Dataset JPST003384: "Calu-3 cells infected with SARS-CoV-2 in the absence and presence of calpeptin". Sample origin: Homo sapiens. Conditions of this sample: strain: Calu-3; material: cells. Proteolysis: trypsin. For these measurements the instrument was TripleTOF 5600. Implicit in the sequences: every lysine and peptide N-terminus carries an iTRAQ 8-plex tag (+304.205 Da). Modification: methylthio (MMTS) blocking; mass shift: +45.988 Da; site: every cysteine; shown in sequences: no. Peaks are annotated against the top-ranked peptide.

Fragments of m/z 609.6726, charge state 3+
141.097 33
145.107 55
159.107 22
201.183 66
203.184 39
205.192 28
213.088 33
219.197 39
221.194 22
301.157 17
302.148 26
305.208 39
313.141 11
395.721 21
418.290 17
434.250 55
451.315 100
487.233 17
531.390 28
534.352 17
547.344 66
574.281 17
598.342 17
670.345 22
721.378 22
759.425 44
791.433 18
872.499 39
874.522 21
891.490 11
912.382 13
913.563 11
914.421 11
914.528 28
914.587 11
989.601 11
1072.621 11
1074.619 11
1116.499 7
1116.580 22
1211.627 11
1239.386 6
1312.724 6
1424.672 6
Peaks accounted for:
- 451.315: y1 +K
- 598.342: y2 +M[Oxidation]
- 434.250: b1 +E
- 547.344: b2 +L
- 759.425: b4 +PD
- 872.499: b5 +L
- 1116.580: b7 +ED
- 534.352: y2-64
- 1211.627: b8-18
- 305.208: tag ion
ID: ELPDLEDLM[Oxidation]K 99%
Mods: oxidation on M9 | Matched intensity: 36% | Cleavages seen: 7 of 9 | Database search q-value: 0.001 | Protein match: Glyoxalase domain-containing protein 4 (GLOD4, Q9HC38) | Residues: 225-234